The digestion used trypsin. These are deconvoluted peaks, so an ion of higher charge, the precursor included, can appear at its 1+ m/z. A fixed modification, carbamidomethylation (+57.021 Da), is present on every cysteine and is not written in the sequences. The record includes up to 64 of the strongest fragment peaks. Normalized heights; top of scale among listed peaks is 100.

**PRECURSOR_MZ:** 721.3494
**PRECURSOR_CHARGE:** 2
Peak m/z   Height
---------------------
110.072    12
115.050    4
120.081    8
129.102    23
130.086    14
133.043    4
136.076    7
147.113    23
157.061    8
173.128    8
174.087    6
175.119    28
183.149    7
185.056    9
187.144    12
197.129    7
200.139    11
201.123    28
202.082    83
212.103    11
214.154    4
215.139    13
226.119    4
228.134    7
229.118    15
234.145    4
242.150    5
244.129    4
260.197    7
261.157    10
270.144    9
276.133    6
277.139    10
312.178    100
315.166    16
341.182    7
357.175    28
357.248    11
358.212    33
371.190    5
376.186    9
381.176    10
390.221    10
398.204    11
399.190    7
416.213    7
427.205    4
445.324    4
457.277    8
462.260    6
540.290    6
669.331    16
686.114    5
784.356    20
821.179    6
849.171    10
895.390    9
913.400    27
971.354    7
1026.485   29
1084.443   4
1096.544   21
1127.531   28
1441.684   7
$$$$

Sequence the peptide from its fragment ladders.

Neutral precursor mass: 1440.684 Da, from m/z 721.3494 at charge 2+.

From a start of water plus a proton (19.018), the y ions read from the C-terminal end:
y1 175.119: +156.101 = R
y2 312.178: +137.059 = H
y3 427.205: +115.027 = D
y4 540.290: +113.085 = L/I
y5 669.331: +129.041 = E
y6 784.356: +115.025 = D
y7 913.400: +129.044 = E
y8 1026.485: +113.085 = L/I
y9 1127.531: +101.046 = T
Final y -> MH+: 314.16 = maybe K + W; order not shown

Reading the b ions from the N-terminus, with a proton (1.007) as the start:
b2 202.082: +201.075 = maybe N + S; order not shown
b3 315.166: +113.084 = L/I
b4 416.213: +101.047 = T

Together the steps give [201.075 Da]LTLEDELDHR, with each open stretch written as its mass. Each L may be isoleucine.

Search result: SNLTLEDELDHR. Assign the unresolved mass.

201.075 = SN (calculated 201.075)
The peptide's calculated mass is 1440.684 Da.

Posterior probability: 0.99
Annotation:
175.119 → y1
312.178 → y2
427.205 → y3
540.290 → y4
669.331 → y5
784.356 → y6
913.400 → y7
1026.485 → y8
1127.531 → y9
202.082 → b2
315.166 → b3
416.213 → b4
895.390 → y7-H2O
185.056 → b2-NH3
398.204 → b4-H2O
399.190 → b4-NH3
174.087 → a2
1441.684 → p
187.144 → LT-CO internal
197.129 → LT-H2O internal
200.139 → NL-CO internal
201.123 → LD-CO internal
215.139 → LT internal
228.134 → NL internal
229.118 → LD internal
110.072 → H immonium